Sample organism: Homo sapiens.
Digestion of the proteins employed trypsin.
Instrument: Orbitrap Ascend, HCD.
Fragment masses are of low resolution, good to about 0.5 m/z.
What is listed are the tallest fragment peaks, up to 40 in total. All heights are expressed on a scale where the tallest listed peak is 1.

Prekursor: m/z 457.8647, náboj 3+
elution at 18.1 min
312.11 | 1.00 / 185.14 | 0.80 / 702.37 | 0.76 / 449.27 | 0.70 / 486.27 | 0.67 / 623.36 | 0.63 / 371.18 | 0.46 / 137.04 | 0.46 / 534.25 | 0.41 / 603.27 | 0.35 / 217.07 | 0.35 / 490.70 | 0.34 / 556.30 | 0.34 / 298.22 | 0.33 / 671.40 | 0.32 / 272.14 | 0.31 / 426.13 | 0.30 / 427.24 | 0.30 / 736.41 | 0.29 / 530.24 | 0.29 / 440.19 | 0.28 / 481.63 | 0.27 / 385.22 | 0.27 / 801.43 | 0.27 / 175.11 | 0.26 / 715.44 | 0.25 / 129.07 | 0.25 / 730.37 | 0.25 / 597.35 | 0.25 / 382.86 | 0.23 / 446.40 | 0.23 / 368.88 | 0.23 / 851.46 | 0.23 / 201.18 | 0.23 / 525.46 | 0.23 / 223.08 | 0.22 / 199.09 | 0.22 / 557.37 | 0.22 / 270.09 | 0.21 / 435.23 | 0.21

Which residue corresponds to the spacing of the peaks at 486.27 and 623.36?
The step is 137.09; histidine (H) has residue mass 137.06 and matches it.

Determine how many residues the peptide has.
12 residues long.

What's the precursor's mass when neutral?
1370.572 Da, calculated as (m/z − 1.00728) × 3.

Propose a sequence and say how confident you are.
C[+57.0215]GSSEDLHDSVR[+10.0083]
Confidence: high

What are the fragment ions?
ion	m/z
y1	185.14
y3	371.18
y4	486.27
y5	623.36
y6	736.41
y6(2+)	368.88
y7	851.46
y7(2+)	426.13
y8(2+)	490.70
y9(2+)	534.25
y9-18(2+)	525.46
y11-18(2+)	597.35

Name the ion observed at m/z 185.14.
mz=185.14; ion=y1; description=the last residue (R), charge 1+

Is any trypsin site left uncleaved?
Count: 0.

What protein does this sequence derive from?
Hepatoma-derived growth factor-related protein 2 (HDGFL2, Q7Z4V5), residues 631 to 642.

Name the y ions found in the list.
y1, y3, y4, y5, y6, y7, y8 and y9.